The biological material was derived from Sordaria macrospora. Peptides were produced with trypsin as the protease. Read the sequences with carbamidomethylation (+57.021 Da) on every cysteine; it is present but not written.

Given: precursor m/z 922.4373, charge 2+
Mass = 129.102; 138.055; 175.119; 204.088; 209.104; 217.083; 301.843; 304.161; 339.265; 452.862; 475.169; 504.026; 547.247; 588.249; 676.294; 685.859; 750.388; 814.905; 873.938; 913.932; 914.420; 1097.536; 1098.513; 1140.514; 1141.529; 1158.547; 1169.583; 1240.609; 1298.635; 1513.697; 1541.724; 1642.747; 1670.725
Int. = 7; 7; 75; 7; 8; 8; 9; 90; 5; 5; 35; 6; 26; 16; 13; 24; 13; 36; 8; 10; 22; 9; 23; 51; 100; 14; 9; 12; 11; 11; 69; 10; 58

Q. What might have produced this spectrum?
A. SEEELVPVREENEER (firm, 99%)

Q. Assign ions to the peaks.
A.
175.119	y1
217.083	b2
304.161	y2
475.169	b4
547.247	y4
588.249	b5
676.294	y5
913.932	precursor-NH3++
1140.514	y9-NH3

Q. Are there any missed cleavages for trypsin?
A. No cut occurred after R9, so the count is 1.

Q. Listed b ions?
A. b2, b4 and b5.

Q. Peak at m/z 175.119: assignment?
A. The peak at m/z 175.119 is assigned to y1, which represents the last residue (R), charge 1+.

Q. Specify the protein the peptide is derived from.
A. Co-chaperone HscB C-terminal oligomerisation domain-containing protein (SMACR_00306, A0A8S9A543), residues 236 to 250.